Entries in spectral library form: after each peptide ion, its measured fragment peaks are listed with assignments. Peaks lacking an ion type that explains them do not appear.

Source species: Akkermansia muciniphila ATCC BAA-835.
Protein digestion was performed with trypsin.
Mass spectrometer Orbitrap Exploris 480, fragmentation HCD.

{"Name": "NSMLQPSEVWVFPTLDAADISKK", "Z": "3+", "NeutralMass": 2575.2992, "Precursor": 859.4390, "data": [[1158.637, 1.000, "y11"], [333.122, 0.641, "b3"], [1305.705, 0.596, "y12"], [104.053, 0.377, "imm. M"], [1002.029, 0.343, "y18(2+)"], [413.204, 0.271, "int(PSEV)"], [698.352, 0.266, "int(PSEVWV)"], [579.823, 0.263, "y11(2+)"], [202.082, 0.254, "b2"], [446.207, 0.245, "b4"], [599.282, 0.244, "int(PSEVW)"], [1057.552, 0.240, "y19-NH3(2+)"], [159.092, 0.235, "imm. W"], [120.081, 0.213, "imm. F"], [1404.771, 0.191, "y13"], [314.135, 0.155, "int(PSE)"], [129.102, 0.154, "y1-H2O"], [653.356, 0.146, "y12(2+)"], [847.450, 0.146, "y8"], [1590.852, 0.141, "y14"], [315.110, 0.139, "b3-H2O"], [986.464, 0.125, "b9"], [574.267, 0.125, "b5"], [305.127, 0.117, "a3"], [1061.585, 0.116, "y10"], [732.422, 0.114, "y7"], [960.539, 0.105, "y9"], [174.088, 0.099, "a2"], [217.136, 0.083, "int(ML-CO)"], [242.150, 0.076, "int(LQ)"], [245.131, 0.076, "int(ML)"], [362.239, 0.075, "y3"], [101.071, 0.074, "imm. Q"], [1271.616, 0.071, "b11"], [316.100, 0.068, "b3-NH3"], [475.324, 0.066, "y4"], [286.155, 0.066, "int(VW)"], [373.188, 0.064, "int(MLQ)"], [1172.541, 0.063, "b10"], [296.124, 0.060, "int(PSE-H2O)"], [1140.625, 0.059, "y11-H2O"], [590.352, 0.057, "y5"]]}
Match probability: 0.99

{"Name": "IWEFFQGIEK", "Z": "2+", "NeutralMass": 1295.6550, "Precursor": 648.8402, "data": [[997.499, 1.000, "y8"], [272.175, 0.615, "a2"], [868.455, 0.567, "y7"], [300.171, 0.500, "b2"], [120.081, 0.416, "imm. F"], [721.388, 0.325, "y6"], [446.260, 0.316, "y4"], [1184.589, 0.284, "y9 M+1"], [159.091, 0.284, "imm. W"], [129.102, 0.239, "y1-H2O"], [1183.575, 0.227, "y9"], [979.490, 0.148, "y8-H2O"], [574.320, 0.144, "y5"], [429.213, 0.138, "b3"], [557.298, 0.136, "y5-NH3"], [316.128, 0.125, "int(WE)"], [147.112, 0.117, "y1"], [102.055, 0.109, "imm. E"], [101.071, 0.090, "imm. Q"], [584.277, 0.084, "y9-NH3(2+) M+1"], [288.132, 0.082, "int(WE-CO)"], [583.780, 0.082, "y9-NH3(2+)"], [333.154, 0.068, "int(FQG)"]]}
Match probability: 0.90

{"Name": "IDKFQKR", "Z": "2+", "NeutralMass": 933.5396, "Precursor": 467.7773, "data": [[578.340, 1.000, "y4"], [411.235, 0.819, "y6(2+)"], [353.721, 0.804, "y5(2+)"], [821.463, 0.748, "y6"], [706.436, 0.497, "y5"], [431.272, 0.301, "y3"], [175.119, 0.216, "y1"], [345.208, 0.174, "y5-NH3(2+)"], [458.770, 0.173, "prec-H2O(2+)"], [244.129, 0.160, "b4-NH3(2+)"], [229.119, 0.094, "b2"], [303.214, 0.086, "y2"], [201.123, 0.083, "a2"], [804.435, 0.070, "y6-NH3"], [402.230, 0.058, "y6-H2O(2+)"], [402.723, 0.050, "y6-NH3(2+)"], [504.283, 0.048, "b4"], [561.316, 0.045, "y4-NH3"], [689.408, 0.039, "y5-NH3"], [357.212, 0.035, "b3"], [414.248, 0.032, "y3-NH3"], [486.266, 0.028, "b4-H2O"], [532.324, 0.025, "int(KFQK)"], [413.264, 0.022, "y3-H2O"], [632.346, 0.022, "b5"], [276.134, 0.019, "int(FQ)"], [803.450, 0.017, "y6-H2O"], [286.190, 0.015, "y2-NH3"]]}
Match probability: 0.99